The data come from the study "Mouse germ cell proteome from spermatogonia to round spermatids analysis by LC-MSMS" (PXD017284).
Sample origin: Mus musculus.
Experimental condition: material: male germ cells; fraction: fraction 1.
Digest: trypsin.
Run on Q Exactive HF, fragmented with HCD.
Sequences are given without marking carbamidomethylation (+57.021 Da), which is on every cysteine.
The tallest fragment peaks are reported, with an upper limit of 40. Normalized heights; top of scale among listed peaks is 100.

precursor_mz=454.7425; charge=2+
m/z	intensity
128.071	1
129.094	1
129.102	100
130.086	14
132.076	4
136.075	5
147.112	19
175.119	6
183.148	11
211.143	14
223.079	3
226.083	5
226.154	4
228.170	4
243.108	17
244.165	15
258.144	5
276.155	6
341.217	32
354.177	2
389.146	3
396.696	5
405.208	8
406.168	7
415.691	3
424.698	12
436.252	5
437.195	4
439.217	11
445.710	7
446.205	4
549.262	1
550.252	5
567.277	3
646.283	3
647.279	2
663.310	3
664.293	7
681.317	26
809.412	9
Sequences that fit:
1. VKNQYEK (firm, 99%)
Modified residues: none
Formula: C40H65N11O13
Theoretical neutral mass: 907.4763 Da
Precursor mass error: -6.5 ppm
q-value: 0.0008
From protein: Eukaryotic translation initiation factor 5B (Eif5b, Q05D44)
Residues: 911-917
Stretches of unproven order: none
Ion assignments: 129.10: y1-H2O, 130.09: y1-NH3, 136.08: immonium Y, 147.11: y1, 211.14: b2-NH3, 228.17: b2, 258.14: y2-H2O, 276.16: y2, 396.70: y6-NH3^2, 405.21: y6^2, 406.17: int(NQY), 439.22: y3, 549.26: y4-H2O, 550.25: y4-NH3, 567.28: y4, 663.31: y5-H2O, 664.29: y5-NH3, 681.32: y5, 809.41: y6